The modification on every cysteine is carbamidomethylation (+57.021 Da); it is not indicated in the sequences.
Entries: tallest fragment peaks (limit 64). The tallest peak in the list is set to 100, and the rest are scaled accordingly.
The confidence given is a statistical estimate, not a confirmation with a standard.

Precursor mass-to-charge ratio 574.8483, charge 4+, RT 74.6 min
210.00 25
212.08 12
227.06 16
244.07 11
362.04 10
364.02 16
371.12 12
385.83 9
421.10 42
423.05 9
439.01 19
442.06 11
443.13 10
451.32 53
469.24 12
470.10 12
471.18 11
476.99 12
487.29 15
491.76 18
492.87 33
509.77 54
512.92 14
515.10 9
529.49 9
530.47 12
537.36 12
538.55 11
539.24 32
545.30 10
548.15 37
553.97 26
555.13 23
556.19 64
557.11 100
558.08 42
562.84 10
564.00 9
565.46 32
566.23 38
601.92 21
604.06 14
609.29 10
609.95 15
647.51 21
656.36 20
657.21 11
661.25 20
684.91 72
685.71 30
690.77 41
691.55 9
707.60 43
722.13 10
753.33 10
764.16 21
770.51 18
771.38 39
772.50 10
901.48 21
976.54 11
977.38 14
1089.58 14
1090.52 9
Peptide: LLAGVTIAHGGVIPNINSVLLPK, probable
Modifications: none
Theoretical neutral mass: 2295.3678 Da
Cleavages seen: 8 of 22
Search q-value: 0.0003
Fragment assignments:
- b2 or y2-NH3, 227.06
- y2, 244.07
- y7^2+, 385.83
- b9^2+, 439.01
- b6-H2O, 537.36
- b12^2+, 545.30
- y10^2+, 548.15
- b13^2+, 601.92
- y6, 656.36
- y6 M+1, 657.21
- y21^3+, 690.77
- b15^2+, 707.60
- b16^2+, 764.16
- y7, 770.51
- b12, 1089.58
- b12 M+1, 1090.52

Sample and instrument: Proteins were digested with trypsin. Peptides were fragmented with CID. Low-resolution MS/MS; allow 0.5 m/z on fragment masses.